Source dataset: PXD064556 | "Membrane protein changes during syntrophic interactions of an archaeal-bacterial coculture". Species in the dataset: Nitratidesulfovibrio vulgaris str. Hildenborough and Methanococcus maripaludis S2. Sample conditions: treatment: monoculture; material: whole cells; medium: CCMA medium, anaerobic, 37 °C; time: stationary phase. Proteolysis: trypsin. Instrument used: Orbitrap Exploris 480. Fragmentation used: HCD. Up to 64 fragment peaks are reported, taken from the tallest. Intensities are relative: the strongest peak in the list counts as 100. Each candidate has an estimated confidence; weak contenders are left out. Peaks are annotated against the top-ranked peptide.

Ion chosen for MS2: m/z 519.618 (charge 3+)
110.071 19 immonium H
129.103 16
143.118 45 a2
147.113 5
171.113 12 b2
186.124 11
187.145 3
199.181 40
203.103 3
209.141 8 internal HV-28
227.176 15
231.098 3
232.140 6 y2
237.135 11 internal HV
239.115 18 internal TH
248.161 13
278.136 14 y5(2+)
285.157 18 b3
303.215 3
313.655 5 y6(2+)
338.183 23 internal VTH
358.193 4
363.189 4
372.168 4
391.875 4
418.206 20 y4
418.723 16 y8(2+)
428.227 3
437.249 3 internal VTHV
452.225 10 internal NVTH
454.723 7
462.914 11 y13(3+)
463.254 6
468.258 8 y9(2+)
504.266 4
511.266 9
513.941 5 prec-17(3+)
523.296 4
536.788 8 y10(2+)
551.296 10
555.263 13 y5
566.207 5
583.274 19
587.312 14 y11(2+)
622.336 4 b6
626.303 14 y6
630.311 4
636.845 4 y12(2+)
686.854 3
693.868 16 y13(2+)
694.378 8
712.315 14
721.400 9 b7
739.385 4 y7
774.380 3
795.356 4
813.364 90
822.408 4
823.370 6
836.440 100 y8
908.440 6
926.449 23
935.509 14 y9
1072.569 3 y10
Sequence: GINVTHVPIAHGEGR, very strong
PTMs: none
Chemical formula: C67H109N23O20
Bonds covered: 11 of 14
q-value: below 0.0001
Species: Methanococcus maripaludis
Observed mass: 1555.832 Da
Order not fixed by the main ion series: G1-I2, G12-E13, G14-R15
Probably mixed in: ILTEGYDTK/2 at m/z 520.27, with y1 147.11; b2 227.18; y2 248.16; y3 363.19; y5 583.27; y6 712.32; y7 813.36; y8 926.45